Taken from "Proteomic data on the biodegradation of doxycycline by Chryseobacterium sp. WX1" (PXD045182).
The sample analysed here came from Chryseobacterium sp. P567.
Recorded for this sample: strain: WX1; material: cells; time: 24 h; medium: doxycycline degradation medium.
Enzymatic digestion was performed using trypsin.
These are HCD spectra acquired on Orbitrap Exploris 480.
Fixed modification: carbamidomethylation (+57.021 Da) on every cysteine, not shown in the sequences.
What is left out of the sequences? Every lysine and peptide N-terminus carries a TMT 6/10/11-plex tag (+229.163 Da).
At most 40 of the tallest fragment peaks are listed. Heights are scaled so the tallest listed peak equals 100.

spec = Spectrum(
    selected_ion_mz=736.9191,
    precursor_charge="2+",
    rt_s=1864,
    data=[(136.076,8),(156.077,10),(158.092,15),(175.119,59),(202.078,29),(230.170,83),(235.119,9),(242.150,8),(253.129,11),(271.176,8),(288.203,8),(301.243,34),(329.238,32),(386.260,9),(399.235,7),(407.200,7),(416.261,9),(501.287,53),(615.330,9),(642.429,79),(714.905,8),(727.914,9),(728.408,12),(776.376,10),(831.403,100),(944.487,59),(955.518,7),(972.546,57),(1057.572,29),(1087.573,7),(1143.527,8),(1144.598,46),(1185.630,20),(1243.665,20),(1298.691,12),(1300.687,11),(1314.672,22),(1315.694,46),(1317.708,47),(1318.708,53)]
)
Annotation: {"y1": 175.119, "y2": 288.203, "y3": 416.261, "y5": 642.429, "y8": 972.546, "y9": 1087.573, "y10": 1144.598, "b1": 329.238, "b2": 386.260, "b3": 501.287, "b4": 615.330, "b6": 831.403, "b7": 944.487, "b8": 1057.572, "b9": 1185.630, "y1-NH3": 158.092, "y2-NH3": 271.176, "y3-NH3": 399.235, "y8-NH3": 955.518, "a1": 301.243, "prec-H2O 2+": 727.914, "prec-NH3 2+": 728.408, "internal IQ": 242.150, "intact tag": 230.170}
Ranked matches:
- VGDNTDLIQIR (99%)
Modifications: only the fixed ones | Formula: C60[13C]4H110N17[15N]O21 | Mass error: +2.6 ppm | Intensity explained: 71% | Cleavages seen: 9 of 10 | Termini: one end was not made by the enzyme